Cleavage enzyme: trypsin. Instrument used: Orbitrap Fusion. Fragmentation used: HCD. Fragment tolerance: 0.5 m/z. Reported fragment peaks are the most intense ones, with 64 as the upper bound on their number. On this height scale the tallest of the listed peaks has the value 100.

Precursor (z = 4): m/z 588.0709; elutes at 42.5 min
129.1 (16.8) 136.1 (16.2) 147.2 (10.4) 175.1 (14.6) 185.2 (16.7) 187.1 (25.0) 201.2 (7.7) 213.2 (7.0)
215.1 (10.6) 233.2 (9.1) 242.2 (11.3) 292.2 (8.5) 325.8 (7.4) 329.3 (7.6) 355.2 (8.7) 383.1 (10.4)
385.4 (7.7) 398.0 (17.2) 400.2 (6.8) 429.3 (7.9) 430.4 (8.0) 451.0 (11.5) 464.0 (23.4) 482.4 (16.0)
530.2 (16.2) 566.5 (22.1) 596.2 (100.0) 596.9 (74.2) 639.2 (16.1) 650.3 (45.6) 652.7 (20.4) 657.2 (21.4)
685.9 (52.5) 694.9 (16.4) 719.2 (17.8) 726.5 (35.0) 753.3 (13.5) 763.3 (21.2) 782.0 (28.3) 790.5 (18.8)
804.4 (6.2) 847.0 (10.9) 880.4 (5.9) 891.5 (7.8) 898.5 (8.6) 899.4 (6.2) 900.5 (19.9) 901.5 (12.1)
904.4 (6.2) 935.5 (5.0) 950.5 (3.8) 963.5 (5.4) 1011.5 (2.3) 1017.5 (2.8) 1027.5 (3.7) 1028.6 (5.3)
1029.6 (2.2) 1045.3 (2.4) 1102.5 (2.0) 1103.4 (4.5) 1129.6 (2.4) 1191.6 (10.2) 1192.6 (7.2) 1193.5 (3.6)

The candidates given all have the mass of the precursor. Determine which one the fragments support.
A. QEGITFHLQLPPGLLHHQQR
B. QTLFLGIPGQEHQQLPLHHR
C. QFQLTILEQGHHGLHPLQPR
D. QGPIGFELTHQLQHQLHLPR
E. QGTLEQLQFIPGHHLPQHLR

QGTLEQLQFIPGHHLPQHLR, labeled E.

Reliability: 99%
Explained peaks: 175.1: y1, 213.2: y3^2, 325.8: y5^2, 383.1: b4-NH3, 398.0: y10^3, 400.2: b4, 451.0: y7^2, 596.2: y10^2, 639.2: b6-H2O, 650.3: y5, 652.7: y11^2, 657.2: b6, 726.5: y12^2, 753.3: b7-NH3, 763.3: y6, 790.5: y13^2, 847.0: y14^2, 880.4: b8-H2O, 898.5: b8, 899.4: b8 isotope, 900.5: y7, 901.5: y7 isotope, 1017.5: a9, 1027.5: b9-H2O, 1028.6: b9-NH3, 1029.6: b9-NH3 isotope, 1045.3: b9, 1191.6: y10, 1192.6: y10 isotope